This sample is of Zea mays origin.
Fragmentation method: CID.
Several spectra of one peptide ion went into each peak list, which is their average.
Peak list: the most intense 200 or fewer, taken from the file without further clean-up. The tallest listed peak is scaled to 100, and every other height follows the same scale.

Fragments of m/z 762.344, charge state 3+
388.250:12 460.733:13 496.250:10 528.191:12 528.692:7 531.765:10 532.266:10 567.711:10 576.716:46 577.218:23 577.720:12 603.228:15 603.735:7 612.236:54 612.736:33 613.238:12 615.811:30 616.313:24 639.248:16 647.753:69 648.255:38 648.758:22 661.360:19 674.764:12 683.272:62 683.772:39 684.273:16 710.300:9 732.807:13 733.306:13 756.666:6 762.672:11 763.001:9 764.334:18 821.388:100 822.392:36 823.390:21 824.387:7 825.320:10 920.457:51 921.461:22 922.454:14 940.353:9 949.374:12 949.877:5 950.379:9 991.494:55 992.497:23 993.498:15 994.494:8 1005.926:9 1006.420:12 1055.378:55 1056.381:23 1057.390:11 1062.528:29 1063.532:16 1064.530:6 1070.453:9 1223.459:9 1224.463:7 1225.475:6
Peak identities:
- 821.388: y6
- 647.753: b13++
- 683.272: b14++
- 991.494: y8
- 1055.378: b10
- 612.236: b12++
- 920.457: y7
- 576.716: b11++
- 683.772: b14++ isotope
- 648.255: b13++ isotope
- 822.392: y6 isotope
- 612.736: b12++ isotope
- 615.811: y11++
- 1062.528: y9
- 616.313: y11++ isotope
- 992.497: y8 isotope
- 577.218: b11++ isotope
- 1056.381: b10 isotope
- 921.461: y7 isotope
- 648.758: b13++ 2nd isotope
- 823.390: y6 2nd isotope
- 661.360: y5
- 684.273: b14++ 2nd isotope
- 1063.532: y9 isotope
- 993.498: y8 2nd isotope
- 603.228: b12-H2O++
- 922.454: y7 2nd isotope
- 733.306: b15++ isotope
- 460.733: y7++
- 732.807: b15++
- 388.250: y3
- 949.374: b18++
- 577.720: b11++ 2nd isotope
- 613.238: b12++ 2nd isotope
- 528.191: b10++
- 1057.390: b10 2nd isotope
- 496.250: y8++
- 531.765: y9++
- 532.266: y9++ isotope
- 567.711: b11-H2O++
- 825.320: b8
- 940.353: b9
- 1223.459: b12
- 710.300: b7
- 950.379: b18++ 2nd isotope
- 994.494: y8 3rd isotope
- 1224.463: b12 isotope
- 603.735: b12-H2O++ isotope
- 528.692: b10++ isotope
- 824.387: y6 3rd isotope
- 1225.475: b12 2nd isotope
- 1064.530: y9 2nd isotope
- 949.877: b18++ isotope
Top hit: SSHPETADDDPAAAVC[+57.0215]C[+57.0215]ILQK
Match confidence: almost certain
Modifications: carbamidomethylation on C16 and carbamidomethylation on C17 | Molecular formula: C93H149N27O36S2 | Residues whose order the peaks leave open: S1-A7, C17-I18, L19-K21